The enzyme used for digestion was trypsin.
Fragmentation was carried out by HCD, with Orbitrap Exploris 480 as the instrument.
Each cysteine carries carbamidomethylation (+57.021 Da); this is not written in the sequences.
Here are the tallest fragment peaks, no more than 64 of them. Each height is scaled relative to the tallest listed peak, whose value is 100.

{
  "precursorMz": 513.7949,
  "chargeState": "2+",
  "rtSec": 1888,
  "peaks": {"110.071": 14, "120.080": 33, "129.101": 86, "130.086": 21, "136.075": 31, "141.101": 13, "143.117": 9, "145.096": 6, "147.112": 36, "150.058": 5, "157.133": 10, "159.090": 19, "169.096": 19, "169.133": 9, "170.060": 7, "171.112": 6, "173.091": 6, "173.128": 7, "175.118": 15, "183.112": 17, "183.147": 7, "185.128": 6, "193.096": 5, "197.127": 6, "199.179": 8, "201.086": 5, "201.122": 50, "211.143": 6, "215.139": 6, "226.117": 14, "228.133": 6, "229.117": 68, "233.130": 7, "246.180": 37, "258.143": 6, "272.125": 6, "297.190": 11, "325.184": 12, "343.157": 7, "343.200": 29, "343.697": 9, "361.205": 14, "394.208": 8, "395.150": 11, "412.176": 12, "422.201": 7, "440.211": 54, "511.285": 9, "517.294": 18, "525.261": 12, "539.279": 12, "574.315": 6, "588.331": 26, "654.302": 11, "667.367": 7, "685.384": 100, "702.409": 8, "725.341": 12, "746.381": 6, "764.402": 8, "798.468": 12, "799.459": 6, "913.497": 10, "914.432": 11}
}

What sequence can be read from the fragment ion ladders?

The precursor's neutral mass is 1025.575 Da, given m/z 513.7949 and charge 2+.

The y ladder begins at 19.018 (water plus a proton) and is read from the C-terminus:
y1 147.112: +128.094 = K
y2 246.180: +99.068 = V
y3 361.205: +115.025 = D
y ion 517.294: +156.089 = a gap that may be R, or G + V (this step gives no order)
y ion 588.331: +71.037 = A
y ion 685.384: +97.053 = P
y ion 798.468: +113.084 = L/I
y ion 913.497: +115.029 = D
Beyond the last y ion, up to the whole peptide (MH+): 113.09 = L/I

Together the steps give LDLPA[156.089]DVK, with each open stretch written as its mass. Leu and Ile weigh the same, so both are written L.

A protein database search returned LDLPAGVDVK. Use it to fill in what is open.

The gap of 156.089 is GV, calculated 156.090.
Total: 1025.576 Da calculated, 1025.575 Da from the precursor.

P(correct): 0.99
Identified fragments: 129.10 -> y1-H2O, 130.09 -> y1-NH3, 141.10 -> int PA-CO, 147.11 -> y1, 169.10 -> int PA, 183.15 -> int LP-CO, 201.12 -> a2, 211.14 -> int LP, 226.12 -> int PAG, 228.13 -> int AGV, 229.12 -> b2, 246.18 -> y2, 272.13 -> int GVD, 325.18 -> int PAGV, 343.16 -> int AGVD, 343.20 -> y7++, 361.21 -> y3, 440.21 -> int PAGVD, 517.29 -> y5, 539.28 -> int PAGVDV, 588.33 -> y6, 667.37 -> y7-H2O, 685.38 -> y7, 798.47 -> y8, 913.50 -> y9